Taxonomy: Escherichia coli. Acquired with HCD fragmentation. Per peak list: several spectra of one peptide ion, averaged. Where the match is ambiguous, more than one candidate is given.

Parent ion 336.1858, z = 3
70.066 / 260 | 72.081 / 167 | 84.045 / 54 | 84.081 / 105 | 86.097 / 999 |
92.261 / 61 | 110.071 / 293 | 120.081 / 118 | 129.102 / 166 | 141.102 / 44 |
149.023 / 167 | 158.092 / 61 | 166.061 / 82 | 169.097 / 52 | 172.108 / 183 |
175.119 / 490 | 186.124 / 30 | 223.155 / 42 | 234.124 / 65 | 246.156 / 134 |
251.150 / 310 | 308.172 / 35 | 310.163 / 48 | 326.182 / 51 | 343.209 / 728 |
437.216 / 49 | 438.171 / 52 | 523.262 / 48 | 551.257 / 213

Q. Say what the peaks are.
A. 86.097 is L/I immonium; 343.209 is y3; 175.119 is y1; 251.150 is b2; 110.071 is H immonium; 70.066 is P immonium; 551.257 is b5; 172.108 is y3^2; 246.156 is y2; 158.092 is y1-NH3; 84.045 is E-H2O immonium; 169.097 is internal-PA; 438.171 is internal-HGEN; 326.182 is y3-NH3; 437.216 is b4; 523.262 is a5; 141.102 is internal-PA-CO; 223.155 is a2; 308.172 is b3

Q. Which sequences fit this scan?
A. LHGENIPAR
Reliability: almost certain, 99%

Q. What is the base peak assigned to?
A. The peak at m/z 86.097 is the ion L/I immonium, which here means the immonium ion of leucine or isoleucine.